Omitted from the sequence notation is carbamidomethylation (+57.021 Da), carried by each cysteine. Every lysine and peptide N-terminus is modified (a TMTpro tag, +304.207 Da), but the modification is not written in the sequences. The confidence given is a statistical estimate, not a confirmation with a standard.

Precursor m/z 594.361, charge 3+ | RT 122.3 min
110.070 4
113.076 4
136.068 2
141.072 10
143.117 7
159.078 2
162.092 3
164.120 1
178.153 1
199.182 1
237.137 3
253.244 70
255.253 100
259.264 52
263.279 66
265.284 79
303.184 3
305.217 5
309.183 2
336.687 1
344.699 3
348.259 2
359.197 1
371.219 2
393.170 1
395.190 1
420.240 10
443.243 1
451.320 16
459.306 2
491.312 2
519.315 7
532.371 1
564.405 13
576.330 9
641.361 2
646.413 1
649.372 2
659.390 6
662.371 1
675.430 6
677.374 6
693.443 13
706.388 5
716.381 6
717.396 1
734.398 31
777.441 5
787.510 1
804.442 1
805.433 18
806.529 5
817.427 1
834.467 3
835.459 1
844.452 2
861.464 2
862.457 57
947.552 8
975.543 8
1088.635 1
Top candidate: SVDQAGLLELK [low]; or SVDQAGLELLK [very low]
The order of two neighbouring residues is in doubt.
Observed mass: 1780.061 Da
Interpreted peaks (top candidate):
  862.457 b6
  734.398 b4
  805.433 b5
  451.320 y1
  564.405 y2
  693.443 y3
  975.543 b7
  947.552 a7
  716.381 b4-H2O
  675.430 y3-H2O
  806.529 y4
  777.441 a5
  834.467 a6
  844.452 b6-H2O
  491.312 b2
  1088.635 b8

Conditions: Species: Cricetulus griseus. The sample: run type: fraction series; strain: CHO-K1 GS; material: cells; extract: tryptic peptides, high pH reversed-phase fraction; fraction: fraction 3. Peptides were produced with trypsin as the protease. The peptides were measured on timsTOF Pro.